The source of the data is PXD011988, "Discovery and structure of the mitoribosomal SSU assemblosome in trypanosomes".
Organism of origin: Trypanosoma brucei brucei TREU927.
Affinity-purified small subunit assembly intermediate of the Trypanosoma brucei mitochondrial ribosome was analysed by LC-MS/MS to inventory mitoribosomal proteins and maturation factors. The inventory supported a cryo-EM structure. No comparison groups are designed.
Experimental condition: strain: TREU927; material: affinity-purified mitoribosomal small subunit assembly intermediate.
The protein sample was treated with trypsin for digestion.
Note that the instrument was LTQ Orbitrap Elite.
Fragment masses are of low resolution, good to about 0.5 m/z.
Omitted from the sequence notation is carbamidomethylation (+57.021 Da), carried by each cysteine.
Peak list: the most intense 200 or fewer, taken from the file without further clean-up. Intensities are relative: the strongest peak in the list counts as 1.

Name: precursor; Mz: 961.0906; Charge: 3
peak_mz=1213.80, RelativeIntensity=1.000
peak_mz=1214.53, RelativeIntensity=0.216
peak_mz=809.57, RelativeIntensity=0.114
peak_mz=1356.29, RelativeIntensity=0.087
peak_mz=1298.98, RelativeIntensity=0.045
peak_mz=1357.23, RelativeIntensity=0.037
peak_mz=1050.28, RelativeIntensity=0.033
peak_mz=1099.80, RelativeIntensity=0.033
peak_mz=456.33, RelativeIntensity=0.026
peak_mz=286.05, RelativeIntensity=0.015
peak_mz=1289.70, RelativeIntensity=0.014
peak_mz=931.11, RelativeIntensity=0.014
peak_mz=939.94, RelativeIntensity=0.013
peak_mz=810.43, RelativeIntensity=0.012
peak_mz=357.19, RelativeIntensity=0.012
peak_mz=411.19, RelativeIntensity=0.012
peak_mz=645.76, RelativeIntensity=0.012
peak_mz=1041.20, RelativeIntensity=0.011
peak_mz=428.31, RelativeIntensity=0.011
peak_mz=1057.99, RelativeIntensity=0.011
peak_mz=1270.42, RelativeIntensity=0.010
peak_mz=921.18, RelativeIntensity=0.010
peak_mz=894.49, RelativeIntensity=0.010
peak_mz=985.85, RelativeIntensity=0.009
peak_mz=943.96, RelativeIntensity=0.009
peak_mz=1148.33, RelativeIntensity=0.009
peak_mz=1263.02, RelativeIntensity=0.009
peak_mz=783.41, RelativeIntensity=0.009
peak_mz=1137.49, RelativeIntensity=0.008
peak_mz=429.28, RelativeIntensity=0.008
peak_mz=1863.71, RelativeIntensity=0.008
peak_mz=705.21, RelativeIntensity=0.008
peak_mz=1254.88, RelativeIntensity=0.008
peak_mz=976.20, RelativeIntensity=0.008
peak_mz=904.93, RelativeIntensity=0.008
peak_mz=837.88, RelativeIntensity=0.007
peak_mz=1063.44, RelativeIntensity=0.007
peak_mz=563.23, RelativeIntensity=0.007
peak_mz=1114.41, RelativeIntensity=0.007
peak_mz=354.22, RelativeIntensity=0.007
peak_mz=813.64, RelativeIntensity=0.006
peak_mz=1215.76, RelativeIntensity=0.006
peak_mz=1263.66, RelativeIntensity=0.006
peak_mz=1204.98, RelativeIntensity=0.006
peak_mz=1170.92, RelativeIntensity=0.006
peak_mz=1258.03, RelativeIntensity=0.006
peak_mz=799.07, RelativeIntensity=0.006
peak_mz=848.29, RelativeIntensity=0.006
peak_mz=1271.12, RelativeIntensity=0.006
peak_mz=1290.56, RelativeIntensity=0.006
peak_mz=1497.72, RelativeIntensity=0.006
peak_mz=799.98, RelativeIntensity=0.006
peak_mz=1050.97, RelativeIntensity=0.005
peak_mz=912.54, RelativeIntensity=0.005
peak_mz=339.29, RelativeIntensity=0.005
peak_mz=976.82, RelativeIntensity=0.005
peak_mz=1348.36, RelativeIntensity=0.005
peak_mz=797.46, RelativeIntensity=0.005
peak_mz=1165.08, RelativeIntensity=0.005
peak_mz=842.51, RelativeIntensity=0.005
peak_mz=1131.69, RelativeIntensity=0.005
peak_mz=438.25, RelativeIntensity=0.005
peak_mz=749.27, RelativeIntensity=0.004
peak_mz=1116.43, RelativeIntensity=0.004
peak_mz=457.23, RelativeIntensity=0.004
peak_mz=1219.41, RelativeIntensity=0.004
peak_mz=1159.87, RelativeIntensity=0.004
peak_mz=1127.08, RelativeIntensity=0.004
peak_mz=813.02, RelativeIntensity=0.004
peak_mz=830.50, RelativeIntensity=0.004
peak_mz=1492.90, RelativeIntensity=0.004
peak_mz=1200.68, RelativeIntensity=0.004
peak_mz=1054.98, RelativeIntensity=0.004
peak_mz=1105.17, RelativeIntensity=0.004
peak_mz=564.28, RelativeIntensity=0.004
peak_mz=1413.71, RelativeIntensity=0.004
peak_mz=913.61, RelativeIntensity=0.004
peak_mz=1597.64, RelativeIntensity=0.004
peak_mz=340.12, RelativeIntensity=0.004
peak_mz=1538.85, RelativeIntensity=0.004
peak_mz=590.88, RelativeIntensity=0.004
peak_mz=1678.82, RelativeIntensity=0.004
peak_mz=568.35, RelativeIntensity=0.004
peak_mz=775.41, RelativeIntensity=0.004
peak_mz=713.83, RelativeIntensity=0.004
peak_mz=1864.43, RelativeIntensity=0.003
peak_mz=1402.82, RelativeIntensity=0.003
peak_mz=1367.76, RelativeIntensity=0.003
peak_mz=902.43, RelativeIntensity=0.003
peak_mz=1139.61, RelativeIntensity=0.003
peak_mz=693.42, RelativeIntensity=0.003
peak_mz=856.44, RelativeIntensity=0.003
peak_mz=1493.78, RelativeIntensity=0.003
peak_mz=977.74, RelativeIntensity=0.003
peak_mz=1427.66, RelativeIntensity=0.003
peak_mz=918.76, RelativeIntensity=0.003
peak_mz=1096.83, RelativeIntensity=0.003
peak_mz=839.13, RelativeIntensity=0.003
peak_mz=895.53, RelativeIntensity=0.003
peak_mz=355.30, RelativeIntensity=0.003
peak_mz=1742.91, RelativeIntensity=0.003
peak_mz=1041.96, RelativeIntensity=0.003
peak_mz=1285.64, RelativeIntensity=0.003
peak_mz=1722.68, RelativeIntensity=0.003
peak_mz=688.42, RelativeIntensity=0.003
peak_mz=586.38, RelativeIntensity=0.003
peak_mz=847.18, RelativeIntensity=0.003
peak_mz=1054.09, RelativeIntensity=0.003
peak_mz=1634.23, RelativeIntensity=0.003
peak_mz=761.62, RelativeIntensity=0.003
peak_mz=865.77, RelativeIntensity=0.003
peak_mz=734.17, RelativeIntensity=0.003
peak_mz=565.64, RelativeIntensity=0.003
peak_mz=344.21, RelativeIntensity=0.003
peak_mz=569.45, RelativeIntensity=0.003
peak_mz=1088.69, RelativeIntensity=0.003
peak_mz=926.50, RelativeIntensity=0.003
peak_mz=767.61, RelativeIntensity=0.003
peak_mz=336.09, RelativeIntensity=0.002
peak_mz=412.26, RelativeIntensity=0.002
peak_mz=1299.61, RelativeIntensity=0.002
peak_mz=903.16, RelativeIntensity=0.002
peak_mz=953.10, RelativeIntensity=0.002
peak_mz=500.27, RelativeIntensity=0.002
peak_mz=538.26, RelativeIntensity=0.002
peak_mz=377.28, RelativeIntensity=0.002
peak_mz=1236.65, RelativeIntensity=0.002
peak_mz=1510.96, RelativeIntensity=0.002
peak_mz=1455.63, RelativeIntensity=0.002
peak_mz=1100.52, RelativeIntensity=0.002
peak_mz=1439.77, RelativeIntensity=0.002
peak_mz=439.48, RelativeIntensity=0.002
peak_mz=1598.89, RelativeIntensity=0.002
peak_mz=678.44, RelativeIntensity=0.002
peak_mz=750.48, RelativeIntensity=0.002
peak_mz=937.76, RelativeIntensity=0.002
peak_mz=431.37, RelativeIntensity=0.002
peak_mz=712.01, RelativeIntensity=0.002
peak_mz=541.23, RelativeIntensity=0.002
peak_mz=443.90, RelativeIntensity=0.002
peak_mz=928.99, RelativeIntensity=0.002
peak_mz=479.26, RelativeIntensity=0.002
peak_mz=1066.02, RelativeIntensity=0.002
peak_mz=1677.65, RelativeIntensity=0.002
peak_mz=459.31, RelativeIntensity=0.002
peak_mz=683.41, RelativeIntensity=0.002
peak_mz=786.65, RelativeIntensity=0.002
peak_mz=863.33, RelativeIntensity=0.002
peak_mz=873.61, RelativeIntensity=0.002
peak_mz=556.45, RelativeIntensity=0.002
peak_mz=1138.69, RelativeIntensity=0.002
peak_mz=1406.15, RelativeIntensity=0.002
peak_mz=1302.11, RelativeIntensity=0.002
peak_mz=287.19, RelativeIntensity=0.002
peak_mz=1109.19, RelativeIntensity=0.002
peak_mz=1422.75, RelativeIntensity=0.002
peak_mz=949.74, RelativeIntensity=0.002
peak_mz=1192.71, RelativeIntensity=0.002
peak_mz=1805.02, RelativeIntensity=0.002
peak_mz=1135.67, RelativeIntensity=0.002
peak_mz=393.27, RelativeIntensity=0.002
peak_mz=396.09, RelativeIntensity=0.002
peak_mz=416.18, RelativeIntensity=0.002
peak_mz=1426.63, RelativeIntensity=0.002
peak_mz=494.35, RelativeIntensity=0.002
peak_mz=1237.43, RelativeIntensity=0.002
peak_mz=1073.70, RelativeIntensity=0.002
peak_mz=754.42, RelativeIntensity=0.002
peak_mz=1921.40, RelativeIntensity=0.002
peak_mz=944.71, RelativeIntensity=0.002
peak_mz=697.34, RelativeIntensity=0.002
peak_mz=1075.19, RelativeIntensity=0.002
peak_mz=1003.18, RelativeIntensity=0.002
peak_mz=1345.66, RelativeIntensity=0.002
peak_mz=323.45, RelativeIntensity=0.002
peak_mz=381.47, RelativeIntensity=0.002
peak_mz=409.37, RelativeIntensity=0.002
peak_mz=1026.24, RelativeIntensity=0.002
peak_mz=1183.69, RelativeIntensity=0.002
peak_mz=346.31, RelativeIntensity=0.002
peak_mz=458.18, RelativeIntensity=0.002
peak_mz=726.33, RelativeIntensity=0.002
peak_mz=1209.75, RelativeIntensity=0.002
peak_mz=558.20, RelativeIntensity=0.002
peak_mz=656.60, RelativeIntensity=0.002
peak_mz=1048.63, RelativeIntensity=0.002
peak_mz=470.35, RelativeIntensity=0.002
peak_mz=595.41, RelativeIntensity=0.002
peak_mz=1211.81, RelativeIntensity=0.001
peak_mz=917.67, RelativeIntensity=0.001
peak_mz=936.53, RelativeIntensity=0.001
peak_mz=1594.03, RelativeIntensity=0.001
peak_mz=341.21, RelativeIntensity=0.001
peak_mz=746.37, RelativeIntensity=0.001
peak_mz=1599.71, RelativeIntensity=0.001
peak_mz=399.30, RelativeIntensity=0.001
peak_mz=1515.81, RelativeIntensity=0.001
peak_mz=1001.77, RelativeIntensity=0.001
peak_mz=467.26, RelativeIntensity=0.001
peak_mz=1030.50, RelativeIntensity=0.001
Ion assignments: 1050.28 y18(2+), 1099.80 y19(2+) +V, 1213.80 y21(2+) +PM, 809.57 y21(3+), 1298.98 y23(2+) +GL, 1356.29 y24(2+) +D, 456.33 b5, 457.23 b5 13C
First choice: AVDGLPMVEEEDVAHPEQWADADSDR [90%]
Modifications: none | Calculated mass: 2880.2508 Da | Precursor error: -0.3 ppm | Intensity explained: 57% | Backbone bonds with an ion: 5 of 25 | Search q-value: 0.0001 | Residues whose order the peaks leave open: A1-V2, G4-L5, P6-M7, E9-R26